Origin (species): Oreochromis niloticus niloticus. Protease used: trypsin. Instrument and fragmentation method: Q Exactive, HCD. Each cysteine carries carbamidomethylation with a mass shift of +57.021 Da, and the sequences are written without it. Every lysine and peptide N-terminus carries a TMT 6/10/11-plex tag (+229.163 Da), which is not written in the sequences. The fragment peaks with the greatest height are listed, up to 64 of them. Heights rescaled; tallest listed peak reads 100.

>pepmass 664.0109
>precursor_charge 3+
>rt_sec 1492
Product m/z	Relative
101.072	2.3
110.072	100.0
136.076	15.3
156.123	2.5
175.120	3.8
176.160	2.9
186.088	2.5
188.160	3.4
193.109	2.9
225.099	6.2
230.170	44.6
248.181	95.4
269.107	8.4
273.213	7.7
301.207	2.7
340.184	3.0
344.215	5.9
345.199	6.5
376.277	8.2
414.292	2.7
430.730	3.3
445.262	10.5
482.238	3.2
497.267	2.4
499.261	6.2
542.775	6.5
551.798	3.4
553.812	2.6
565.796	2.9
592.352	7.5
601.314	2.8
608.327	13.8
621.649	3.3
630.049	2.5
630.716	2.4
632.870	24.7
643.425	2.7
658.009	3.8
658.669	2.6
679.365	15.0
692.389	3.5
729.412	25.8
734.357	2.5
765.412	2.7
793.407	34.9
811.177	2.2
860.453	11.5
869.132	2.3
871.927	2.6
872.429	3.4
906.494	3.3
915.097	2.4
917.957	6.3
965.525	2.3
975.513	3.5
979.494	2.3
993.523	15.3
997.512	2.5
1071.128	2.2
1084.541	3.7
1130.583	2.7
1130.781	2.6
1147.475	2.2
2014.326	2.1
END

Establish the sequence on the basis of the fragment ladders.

The precursor, m/z 664.0109 with charge state 3+, has neutral mass 1989.011 Da.

The y series goes from the C-terminus, and its starting value is water plus a proton (19.018):
y1 376.277: +357.259 = K(+229.16)
y3 592.352: +216.075 = a gap consistent with D + T, or E + S
y4 729.412: +137.060 = H
y5 860.453: +131.041 = M
y6 997.512: +137.059 = H
y7 1084.541: +87.029 = S
How far from the last y ion to MH+? 905.48 = an open gap

b series read N-terminus first; origin at a proton (1.007):
b1 344.215: +343.208 = N with the terminal +229.16
b2 445.262: +101.047 = T
b3 608.327: +163.065 = Y
b4 679.365: +71.038 = A
b5 793.407: +114.042 = N
b6 906.494: +113.087 = L/I
b7 993.523: +87.029 = S
b8 1130.583: +137.060 = H

These steps get as far as NTYANLSHMH<gap 216.075>K, leaving the gaps open. Mass does not tell L from I, so L stands for either.

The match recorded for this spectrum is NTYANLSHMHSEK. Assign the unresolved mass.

SE weighs 216.075, for the gap of 216.075.
Total: 1989.014 Da calculated, 1989.011 Da from the precursor.

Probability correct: 99%
Peak labels: y1 +K 376.277 | y3 +SE 592.352 | y4 +H 729.412 | y5 +M 860.453 | y5²⁺ 430.730 | y6 +H 997.512 | y6²⁺ 499.261 | y7 +S 1084.541 | y7²⁺ 542.775 | b1 +N 344.215 | b2 +T 445.262 | b3 +Y 608.327 | b4 +A 679.365 | b5 +N 793.407 | b6 +L 906.494 | b7 +S 993.523 | b8 +H 1130.583 | b8²⁺ 565.796 | y6-H2O 979.494 | b7-H2O 975.513 | b11-H2O²⁺ 734.357 | a5 765.412 | a7 965.525 | prec-H2O³⁺ 658.009 | internal AN 186.088 | internal SH 225.099 | internal HM 269.107 | immonium H 110.072 | immonium Y 136.076 | cleaved tag 230.170